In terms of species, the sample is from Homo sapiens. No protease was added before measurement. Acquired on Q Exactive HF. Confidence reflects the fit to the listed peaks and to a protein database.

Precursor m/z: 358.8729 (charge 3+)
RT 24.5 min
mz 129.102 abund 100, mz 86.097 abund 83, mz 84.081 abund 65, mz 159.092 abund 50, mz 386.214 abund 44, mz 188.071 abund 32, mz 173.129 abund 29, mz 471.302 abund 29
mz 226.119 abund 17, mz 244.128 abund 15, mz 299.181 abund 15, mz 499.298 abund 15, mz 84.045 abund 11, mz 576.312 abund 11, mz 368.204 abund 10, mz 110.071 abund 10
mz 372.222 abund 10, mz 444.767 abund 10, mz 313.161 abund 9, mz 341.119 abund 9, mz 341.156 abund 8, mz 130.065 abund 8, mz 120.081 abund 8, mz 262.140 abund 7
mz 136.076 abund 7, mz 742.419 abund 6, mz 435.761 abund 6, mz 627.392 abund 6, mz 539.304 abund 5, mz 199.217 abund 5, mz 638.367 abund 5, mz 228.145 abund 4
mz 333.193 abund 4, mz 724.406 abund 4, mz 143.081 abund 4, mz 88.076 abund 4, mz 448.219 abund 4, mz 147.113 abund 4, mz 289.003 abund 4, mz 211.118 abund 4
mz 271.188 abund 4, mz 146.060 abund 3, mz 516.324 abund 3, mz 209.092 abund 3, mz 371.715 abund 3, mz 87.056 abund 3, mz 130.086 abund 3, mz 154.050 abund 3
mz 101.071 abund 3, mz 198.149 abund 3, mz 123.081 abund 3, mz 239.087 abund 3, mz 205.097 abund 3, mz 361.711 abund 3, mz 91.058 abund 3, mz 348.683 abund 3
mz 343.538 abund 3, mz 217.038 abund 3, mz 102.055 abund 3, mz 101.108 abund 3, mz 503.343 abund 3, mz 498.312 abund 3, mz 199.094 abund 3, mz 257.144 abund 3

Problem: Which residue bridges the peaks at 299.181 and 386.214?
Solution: Gap: 87.033 | Match: serine (S) | Residue mass: 87.032

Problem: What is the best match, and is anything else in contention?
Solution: RAASLKDKW (prob. 99%)

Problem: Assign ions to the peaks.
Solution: 84.081 is immonium K-NH3 | 86.097 is immonium L/I | 101.108 is immonium K | 159.092 is immonium W | 205.097 is y1 | 211.118 is b2-NH3 | 228.145 is b2 | 271.188 is a3 | 299.181 is b3 | 333.193 is y2 | 368.204 is b4-H2O | 371.715 is b7++ | 372.222 is KDK internal | 386.214 is b4 | 435.761 is b8++ | 448.219 is y3 | 471.302 is a5 | 499.298 is b5 | 576.312 is y4 | 627.392 is b6 | 724.406 is b7-H2O | 742.419 is b7

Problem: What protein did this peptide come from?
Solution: Bridge-like lipid transfer protein family member 1 (BLTP1, Q2LD37), residues 3598 to 3606.